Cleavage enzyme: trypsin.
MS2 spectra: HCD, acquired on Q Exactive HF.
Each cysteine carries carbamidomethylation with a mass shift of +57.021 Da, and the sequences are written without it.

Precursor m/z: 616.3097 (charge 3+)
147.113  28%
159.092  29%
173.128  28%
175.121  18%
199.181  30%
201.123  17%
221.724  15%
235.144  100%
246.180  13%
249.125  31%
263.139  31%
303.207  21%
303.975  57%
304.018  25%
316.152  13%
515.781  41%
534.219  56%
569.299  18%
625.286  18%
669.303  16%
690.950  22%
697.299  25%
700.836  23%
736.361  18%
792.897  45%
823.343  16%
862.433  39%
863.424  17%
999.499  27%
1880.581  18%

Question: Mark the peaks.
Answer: 147.113 y1 +K | 246.180 y2 +V | 303.207 y3 +G | 862.433 y8 | 999.499 y9 +H | 700.836 y13^2 | 736.361 y14^2 +A | 792.897 y15^2 +L | 263.139 b2 +YV | 235.144 a2

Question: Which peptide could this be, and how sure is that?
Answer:
1) YVLAGMNVHPAEFDGVK 99%

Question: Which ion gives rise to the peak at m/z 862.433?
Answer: m/z 862.433 is due to y8, that is, the last 8 residues (PAEFDGVK), charge 1+.

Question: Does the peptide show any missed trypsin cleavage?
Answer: No, none.

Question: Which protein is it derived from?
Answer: Protein disulfide-isomerase A5 (pdia5, A8WG75), residues 211 to 227.